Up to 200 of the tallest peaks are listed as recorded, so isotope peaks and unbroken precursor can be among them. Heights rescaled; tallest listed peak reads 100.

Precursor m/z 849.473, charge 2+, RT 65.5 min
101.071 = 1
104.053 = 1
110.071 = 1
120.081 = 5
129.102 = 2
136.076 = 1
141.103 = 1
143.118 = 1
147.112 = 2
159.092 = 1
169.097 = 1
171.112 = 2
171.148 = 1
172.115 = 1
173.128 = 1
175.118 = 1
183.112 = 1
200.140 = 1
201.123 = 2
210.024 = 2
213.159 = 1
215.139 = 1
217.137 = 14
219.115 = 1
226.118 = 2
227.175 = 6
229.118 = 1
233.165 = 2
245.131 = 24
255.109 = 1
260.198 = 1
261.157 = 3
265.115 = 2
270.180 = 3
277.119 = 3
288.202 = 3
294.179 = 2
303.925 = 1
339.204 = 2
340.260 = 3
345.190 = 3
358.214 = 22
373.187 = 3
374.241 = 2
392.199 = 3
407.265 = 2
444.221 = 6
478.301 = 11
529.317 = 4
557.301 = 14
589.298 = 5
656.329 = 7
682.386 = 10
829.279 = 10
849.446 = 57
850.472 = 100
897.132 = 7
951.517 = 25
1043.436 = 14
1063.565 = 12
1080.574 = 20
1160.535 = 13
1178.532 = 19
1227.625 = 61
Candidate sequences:
* MLLLFETPAGFALFK (99%)
PTMs: none
Elemental formula: C84H128N16O19S
Monoisotopic mass: 1696.9262 Da
Explained intensity: 46%
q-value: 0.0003
Source protein: Nop domain-containing protein (PPAR00522_LOCUS10683, A0A7S0YG14)
Precursor neutral mass: 1696.931 Da
Order not shown by the fragments: M1-L2, T7-A9, G10-F11
Interpreted peaks: 104.053 (M immonium), 120.081 (F immonium), 129.102 (y1-H2O), 141.103 (int(PA-CO)), 147.112 (y1), 169.097 (int(PA)), 217.137 (a2), 226.118 (int(PAG)), 227.175 (int(LL)), 233.165 (int(LF-CO)), 245.131 (b2), 261.157 (int(LF)), 277.119 (int(FE)), 294.179 (y2), 340.260 (int(LLL)), 358.214 (b3), 373.187 (int(PAGF)), 374.241 (int(LLF)), 407.265 (y3), 444.221 (int(PAGFA)), 478.301 (y4), 682.386 (y6), 951.517 (y9), 1063.565 (y10-NH3), 1080.574 (y10), 1227.625 (y11)

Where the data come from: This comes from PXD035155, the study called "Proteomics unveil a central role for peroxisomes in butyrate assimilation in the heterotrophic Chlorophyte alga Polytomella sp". Origin (species): Polytomella sp. SAG 198.80. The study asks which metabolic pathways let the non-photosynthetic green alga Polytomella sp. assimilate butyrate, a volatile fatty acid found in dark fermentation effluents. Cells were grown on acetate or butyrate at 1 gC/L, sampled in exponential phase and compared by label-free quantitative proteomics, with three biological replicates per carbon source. The protease here was trypsin. The instrument was Q Exactive HF.